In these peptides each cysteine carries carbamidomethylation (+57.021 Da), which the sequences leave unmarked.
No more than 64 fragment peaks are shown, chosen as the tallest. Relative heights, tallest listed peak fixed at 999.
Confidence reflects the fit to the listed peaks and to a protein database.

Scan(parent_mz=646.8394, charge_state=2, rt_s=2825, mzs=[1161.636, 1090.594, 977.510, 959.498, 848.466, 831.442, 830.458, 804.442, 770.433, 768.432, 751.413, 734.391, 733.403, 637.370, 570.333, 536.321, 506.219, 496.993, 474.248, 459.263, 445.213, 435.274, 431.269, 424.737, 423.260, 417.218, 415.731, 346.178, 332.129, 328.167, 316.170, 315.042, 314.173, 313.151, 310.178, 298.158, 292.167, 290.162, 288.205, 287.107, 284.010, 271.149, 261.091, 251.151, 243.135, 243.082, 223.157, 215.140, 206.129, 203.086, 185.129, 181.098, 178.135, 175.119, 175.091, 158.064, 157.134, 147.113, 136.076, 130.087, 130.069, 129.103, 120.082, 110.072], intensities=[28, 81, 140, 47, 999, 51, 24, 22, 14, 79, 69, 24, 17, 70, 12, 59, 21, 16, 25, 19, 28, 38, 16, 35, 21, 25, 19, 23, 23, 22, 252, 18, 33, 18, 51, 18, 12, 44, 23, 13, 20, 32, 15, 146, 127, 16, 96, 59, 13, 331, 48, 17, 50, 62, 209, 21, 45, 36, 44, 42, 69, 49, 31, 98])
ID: MALEPNTTFLR 99%
Modifications: none; Monoisotopic mass: 1291.6595 Da; Mass error: +3.7 ppm; Backbone bonds with an ion: 10 of 10; Neutral mass: 1291.664 Da
Assigned peaks: y(7) (848.466), b(2) (203.086), b(3) (316.170), a(2) (175.091), y(8) (977.510), internal LE (243.135), y(9) (1090.594), y(5) (637.370), y(6) (751.413), y(1) (175.119), internal LE-CO (215.140), y(4) (536.321), y(7)-NH3 (831.442), internal AL (185.129), y(8)-H2O (959.498), internal AL-CO (157.134), y(3) (435.274), y(7)²⁺ (424.737), internal ALE (314.173), imm. F (120.082), y(10) (1161.636), b(4) (445.213), a(4) (417.218), y(7)-H2O (830.458), y(6)-NH3 (734.391), y(2) (288.205), y(7)-H2O²⁺ (415.731), internal PNT (313.151), b(3)-H2O (298.158), y(6)-H2O (733.403)

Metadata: Material from Homo sapiens was analysed. Peptides were fragmented with HCD.